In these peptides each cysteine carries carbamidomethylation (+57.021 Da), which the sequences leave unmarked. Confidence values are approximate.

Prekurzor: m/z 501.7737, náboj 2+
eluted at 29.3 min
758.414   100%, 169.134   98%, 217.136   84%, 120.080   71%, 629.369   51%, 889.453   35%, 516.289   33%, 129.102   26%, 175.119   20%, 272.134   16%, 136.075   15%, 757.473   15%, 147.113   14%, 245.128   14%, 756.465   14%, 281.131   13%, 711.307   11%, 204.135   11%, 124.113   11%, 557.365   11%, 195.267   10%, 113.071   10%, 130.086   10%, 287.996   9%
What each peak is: 175.12 (y_1+), 516.29 (y_4+), 629.37 (y_5+), 758.41 (y_6+), 889.45 (y_7+), 245.13 (b_2+), 272.13 (y_2-NH3+), 217.14 (a_2+)
Proposed peptide: LMELNINR
Posterior probability: 0.99
Modified residues: none; Monoisotopic mass: 1001.5328 Da; Share of listed intensity explained: 50%; Backbone bonds with an ion: 5 of 7; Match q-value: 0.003; Observed mass: 1001.533 Da

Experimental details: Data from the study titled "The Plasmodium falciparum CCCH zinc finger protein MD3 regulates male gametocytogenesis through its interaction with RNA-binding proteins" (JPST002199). Experimental condition: organism: Plasmodium falciparum. Enzymatic digestion was performed using trypsin. Note that fragmentation was by HCD.